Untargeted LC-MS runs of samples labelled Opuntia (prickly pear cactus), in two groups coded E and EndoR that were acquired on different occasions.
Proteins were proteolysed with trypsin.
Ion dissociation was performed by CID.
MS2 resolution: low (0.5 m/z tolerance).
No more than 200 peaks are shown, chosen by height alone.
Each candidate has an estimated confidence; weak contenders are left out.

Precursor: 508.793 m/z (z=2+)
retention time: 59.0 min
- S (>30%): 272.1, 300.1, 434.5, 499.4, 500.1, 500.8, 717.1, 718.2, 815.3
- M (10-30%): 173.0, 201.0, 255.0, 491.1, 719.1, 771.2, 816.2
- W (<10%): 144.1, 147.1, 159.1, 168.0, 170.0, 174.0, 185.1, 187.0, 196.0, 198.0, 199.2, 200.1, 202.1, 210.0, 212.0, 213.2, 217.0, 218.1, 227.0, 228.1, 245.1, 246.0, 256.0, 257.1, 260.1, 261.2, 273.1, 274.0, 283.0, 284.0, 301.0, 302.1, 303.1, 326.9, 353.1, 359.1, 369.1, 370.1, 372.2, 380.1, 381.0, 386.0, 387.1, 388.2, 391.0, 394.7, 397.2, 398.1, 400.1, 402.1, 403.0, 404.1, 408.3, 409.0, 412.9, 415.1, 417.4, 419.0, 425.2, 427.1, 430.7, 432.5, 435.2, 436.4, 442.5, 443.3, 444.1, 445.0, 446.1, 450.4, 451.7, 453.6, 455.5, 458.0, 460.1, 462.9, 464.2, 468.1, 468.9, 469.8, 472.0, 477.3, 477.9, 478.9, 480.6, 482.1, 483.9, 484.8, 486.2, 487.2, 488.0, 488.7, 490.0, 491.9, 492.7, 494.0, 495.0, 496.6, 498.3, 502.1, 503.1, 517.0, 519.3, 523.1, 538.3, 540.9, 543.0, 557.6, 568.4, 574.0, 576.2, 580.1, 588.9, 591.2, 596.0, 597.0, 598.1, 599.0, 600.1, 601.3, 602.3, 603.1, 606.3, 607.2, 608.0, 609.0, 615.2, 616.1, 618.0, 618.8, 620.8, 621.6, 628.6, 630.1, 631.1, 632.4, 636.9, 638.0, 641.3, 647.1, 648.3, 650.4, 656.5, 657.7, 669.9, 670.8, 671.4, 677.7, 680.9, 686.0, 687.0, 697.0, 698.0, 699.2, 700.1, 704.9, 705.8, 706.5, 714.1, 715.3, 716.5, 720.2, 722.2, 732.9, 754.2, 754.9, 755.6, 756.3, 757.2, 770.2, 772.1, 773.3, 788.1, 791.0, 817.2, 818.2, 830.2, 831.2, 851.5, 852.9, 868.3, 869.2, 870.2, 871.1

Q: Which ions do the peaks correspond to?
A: y3 (303.1); y4 (402.1); y5 (517.0); y6 (630.1); y7 (717.1); b2 (300.1); b3 (387.1); b5 (615.2); b7 (771.2); a2 (272.1); parent-H2O++ (499.4); b3 M+1 (388.2); y4 M+1 (403.0); y6 M+1 (631.1); y7 M+1 (718.2); b7 M+1 (772.1)

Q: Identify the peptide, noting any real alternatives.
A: WLSLDVGVK 99%

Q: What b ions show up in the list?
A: b2, b3, b5 and b7.

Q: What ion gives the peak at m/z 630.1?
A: m/z 630.1 is y6: the last 6 residues (LDVGVK), charge 1+.

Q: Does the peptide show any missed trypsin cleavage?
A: None were missed.